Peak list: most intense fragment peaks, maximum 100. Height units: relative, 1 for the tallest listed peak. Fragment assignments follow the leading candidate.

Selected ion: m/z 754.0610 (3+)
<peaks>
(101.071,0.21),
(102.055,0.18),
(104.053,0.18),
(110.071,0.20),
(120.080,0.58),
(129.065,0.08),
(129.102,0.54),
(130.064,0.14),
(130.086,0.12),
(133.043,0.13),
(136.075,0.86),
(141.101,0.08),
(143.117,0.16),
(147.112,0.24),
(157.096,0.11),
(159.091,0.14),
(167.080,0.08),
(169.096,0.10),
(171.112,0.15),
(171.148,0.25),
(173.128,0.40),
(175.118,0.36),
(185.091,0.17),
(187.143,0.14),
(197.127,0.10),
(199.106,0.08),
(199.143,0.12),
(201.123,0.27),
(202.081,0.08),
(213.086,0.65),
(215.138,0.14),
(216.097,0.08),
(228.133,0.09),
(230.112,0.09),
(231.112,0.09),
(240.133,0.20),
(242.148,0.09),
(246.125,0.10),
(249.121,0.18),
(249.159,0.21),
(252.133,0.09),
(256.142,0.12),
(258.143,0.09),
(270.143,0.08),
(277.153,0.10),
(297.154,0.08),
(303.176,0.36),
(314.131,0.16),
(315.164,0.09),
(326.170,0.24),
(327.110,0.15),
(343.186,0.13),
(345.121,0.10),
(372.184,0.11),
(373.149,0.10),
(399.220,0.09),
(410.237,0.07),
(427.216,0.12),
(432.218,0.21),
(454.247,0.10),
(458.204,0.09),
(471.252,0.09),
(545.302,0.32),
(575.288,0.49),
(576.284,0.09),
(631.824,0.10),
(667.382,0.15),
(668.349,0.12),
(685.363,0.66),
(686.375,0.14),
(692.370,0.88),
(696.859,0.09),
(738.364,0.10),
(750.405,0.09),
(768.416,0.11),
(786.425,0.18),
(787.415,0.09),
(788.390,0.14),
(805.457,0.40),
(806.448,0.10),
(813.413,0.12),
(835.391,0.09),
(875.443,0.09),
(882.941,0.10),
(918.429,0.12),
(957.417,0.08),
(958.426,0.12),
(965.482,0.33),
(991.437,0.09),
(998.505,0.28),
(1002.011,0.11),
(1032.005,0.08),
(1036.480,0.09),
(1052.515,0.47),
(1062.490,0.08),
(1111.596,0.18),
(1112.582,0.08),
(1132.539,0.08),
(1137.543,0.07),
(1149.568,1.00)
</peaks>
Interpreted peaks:
175.12,y1
303.18,y2
432.22,y3
545.30,y4
692.37,y5
805.46,y6
965.48,y7
1052.52,y8
1149.57,y9
575.29,y9²⁺
631.82,y10²⁺
788.39,y13²⁺
1002.01,y17²⁺
258.14,b2
372.18,b3
471.25,b4
786.43,b7
998.51,b9
1111.60,b10
1132.54,y9-NH3
240.13,b2-H2O
667.38,b6-H2O
668.35,b6-NH3
768.42,b7-H2O
102.06,a1
297.15,NVT-H2O internal
314.13,TPD internal
315.16,NVT internal
326.17,PDL internal
327.11,PSC(+57.02)-H2O internal
345.12,PSC(+57.02) internal
427.22,ITPD internal
458.20,LPSC(+57.02) internal
101.07,imm Q
120.08,imm F
133.04,imm C(cam)
Assignment: EKNVTITPDLPSC(+57.02)IFLEQR
Chance of being right: 0.99
Chemical formula: C99H162N26O32S
Monoisotopic mass: 2259.1569 Da
Error: +1.9 ppm
Explained intensity: 47%
Bond coverage: 15 of 18
Source protein: Centrosome-associated protein ALMS1 (ALMS1, Q8TCU4)
Stretches of unproven order: E1-K2, T5-I6, P8-D9

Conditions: The specimen is from Homo sapiens. Experimental condition: material: ejaculated spermatozoa. Enzymatic digestion was performed using trypsin. Fragmentation was done with HCD.